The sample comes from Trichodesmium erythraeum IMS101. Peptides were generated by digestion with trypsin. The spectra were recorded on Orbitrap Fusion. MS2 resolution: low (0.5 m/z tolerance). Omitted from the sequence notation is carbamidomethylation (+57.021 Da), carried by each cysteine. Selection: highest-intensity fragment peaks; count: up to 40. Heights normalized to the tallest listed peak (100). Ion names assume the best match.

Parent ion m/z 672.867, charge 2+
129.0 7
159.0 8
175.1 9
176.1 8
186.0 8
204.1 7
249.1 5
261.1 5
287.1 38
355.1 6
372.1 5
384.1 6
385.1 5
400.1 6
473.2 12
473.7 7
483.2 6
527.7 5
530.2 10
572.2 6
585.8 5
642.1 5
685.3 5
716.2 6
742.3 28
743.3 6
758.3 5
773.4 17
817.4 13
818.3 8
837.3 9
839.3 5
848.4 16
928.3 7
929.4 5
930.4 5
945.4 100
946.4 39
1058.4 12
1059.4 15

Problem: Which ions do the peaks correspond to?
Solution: y(1)-18 = 129.0, b(2) = 159.0, y(2)-18 = 186.0, y(2) = 204.1, b(3) = 287.1, a(4) = 372.1, b(4) = 400.1, y(8)(2+) = 473.2, y(9)(2+) = 530.2, y(5) = 572.2, b(6)-18 = 642.1, y(6) = 685.3, b(7) = 773.4, y(7) = 848.4, y(8) = 945.4, y(8) M+1 = 946.4, y(9) = 1058.4

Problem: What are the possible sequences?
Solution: TGQLPYLRPDGK, probability 0.99

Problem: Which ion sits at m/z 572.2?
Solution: m/z: 572.2 | Ion: y(5) | Description: the last 5 residues (RPDGK), charge 1+

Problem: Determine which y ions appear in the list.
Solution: y2, y5, y6, y7, y8 and y9.

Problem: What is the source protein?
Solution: S-adenosylmethionine synthase (metK, Q10VU5), residues 166 to 177.